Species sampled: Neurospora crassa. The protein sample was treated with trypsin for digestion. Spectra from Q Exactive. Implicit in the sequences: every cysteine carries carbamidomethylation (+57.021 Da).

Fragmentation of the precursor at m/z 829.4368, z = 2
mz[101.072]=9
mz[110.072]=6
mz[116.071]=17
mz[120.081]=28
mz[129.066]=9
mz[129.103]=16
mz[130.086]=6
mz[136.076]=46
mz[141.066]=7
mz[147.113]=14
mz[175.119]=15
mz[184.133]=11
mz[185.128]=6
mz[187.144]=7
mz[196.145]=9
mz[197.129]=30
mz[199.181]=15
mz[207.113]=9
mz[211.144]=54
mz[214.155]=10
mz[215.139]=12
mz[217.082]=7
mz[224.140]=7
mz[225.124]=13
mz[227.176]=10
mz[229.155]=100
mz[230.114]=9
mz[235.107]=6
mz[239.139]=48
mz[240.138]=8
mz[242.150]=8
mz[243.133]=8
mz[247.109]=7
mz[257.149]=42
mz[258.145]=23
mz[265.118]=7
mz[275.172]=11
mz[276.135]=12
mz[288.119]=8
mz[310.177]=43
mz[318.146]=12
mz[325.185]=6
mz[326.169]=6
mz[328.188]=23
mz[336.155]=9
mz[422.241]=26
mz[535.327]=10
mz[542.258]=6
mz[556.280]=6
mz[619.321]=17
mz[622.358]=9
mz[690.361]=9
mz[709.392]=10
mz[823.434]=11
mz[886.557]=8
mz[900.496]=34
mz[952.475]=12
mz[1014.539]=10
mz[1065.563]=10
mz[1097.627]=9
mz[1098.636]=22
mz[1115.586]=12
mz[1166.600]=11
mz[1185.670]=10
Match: LLANMTNPIAPEFAR
Posterior probability: 0.90
Other possibilities: none
Modifications: none; Formula: C74H120N20O21S; Monoisotopic mass: 1656.8658 Da; Share of listed intensity explained: 15%; Cleavages seen: 7 of 14; Protein: RIC8 (ric8, Q7SD74); Taxon: Neurospora crassa
Ions assigned: imm. F (120.081), y(1) (175.119), a(2) (199.181), b(2) (227.176), y(5) (619.321), y(6) (690.361), y(8) (900.496), y(9) (1014.539), y(10) (1115.586)